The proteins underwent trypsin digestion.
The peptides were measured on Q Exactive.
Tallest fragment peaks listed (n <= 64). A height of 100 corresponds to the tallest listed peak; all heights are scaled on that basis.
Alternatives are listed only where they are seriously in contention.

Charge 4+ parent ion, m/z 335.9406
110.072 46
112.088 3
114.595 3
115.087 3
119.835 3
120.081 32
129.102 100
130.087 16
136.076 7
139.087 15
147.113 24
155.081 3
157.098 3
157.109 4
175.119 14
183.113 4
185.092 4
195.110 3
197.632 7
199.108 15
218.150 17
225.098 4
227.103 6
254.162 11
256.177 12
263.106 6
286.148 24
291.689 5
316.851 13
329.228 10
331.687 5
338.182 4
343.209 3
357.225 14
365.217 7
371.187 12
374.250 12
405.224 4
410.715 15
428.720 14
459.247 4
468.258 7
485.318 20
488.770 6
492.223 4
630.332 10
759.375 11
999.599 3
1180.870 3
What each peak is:
| m/z | ion |
|---|---|
| 147.113 | y1+ +K |
| 218.150 | y2+ +A |
| 365.217 | y3+ +F |
| 183.113 | y3++ |
| 630.332 | y6+ +AGH |
| 759.375 | y7+ +E |
| 428.720 | y8++ +P |
| 286.148 | y8+++ |
| 256.177 | b2+ +RV |
| 357.225 | b3+ +T |
| 485.318 | b4+ +K |
| 291.689 | b5++ +P |
| 488.770 | b9++ |
| 129.102 | y1-H2O+ |
| 130.087 | y1-NH3+ |
| 371.187 | y7-H2O++ |
| 120.081 | b2-NH3++ |
| 329.228 | a3+ |
| 331.687 | p-NH3++++ |
| 199.108 | internal PE-CO |
| 227.103 | internal PE |
| 492.223 | internal PEAGH |
| 110.072 | Imm-H |
| 112.088 | Imm-R-NH3 |
Potential peptides:
* RVTKPEAGHFAK	near certain, 99%
Formula: C60H97N19O16
Precursor mass error: -2.1 ppm
Intensity explained: 73%
Bonds covered: 8 of 11
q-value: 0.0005
Measured neutral mass: 1339.733 Da
Peptide ends: one end was not made by the enzyme
Order taken from the database: R1-V2, A7-H9